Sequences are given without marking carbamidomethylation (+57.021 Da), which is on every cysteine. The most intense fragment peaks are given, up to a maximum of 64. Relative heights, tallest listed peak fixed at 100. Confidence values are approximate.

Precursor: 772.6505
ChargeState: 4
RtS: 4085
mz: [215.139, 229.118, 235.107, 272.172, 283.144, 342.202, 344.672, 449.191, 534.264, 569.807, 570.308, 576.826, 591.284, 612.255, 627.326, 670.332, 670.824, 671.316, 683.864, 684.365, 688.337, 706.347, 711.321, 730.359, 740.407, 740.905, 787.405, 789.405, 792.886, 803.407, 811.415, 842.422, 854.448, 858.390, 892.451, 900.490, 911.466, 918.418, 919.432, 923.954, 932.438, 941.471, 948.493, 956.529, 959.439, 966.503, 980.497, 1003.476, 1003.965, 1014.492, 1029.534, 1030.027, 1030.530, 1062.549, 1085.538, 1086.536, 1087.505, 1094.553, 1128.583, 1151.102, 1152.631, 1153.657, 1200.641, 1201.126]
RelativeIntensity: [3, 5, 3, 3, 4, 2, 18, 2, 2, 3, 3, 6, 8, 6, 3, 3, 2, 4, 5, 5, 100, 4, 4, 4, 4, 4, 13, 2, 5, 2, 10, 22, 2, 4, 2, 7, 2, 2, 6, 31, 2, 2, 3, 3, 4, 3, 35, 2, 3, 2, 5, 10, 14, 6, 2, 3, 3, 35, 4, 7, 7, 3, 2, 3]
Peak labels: 534.264 -> y5, 591.284 -> y6, 688.337 -> y7, 344.672 -> y7++, 787.405 -> y8, 900.490 -> y9, 1029.534 -> y10, 792.886 -> b14++, 842.422 -> b15++, 923.954 -> b16++, 980.497 -> b17++, 1030.027 -> b18++, 1094.553 -> b19++, 1151.102 -> b20++, 670.332 -> y7-H2O, 671.316 -> y7-NH3, 1085.538 -> b19-H2O++, 229.118 -> VE internal, 342.202 -> VLE internal, 1030.530 -> b18++ isotope
Likeliest peptide: KPM(ox)GLVLEEDERGNVYIVEIVPGSNASR
Confidence in the match: 0.90
Elemental formula: C133H219N37O45S
Monoisotopic mass: 3086.5706 Da
Explained intensity: 68%
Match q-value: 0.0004
Species: Ectocarpus siliculosus
Neutral mass: 3086.573 Da
Order taken from the database: K1-N14, S24-R28

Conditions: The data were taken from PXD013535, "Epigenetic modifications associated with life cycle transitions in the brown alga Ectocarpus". The sample was sourced from Ectocarpus siliculosus. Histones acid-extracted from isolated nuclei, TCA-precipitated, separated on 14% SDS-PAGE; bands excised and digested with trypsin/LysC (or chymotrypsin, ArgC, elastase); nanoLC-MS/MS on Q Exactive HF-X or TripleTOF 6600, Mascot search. Sample conditions: strain: Ec32; material: histones from isolated nuclei; extract: acid-extracted histones, SDS-PAGE gel band, protease digest. The protein sample was treated with trypsin for digestion. Fragmentation was carried out by HCD, with Q Exactive HF-X as the instrument.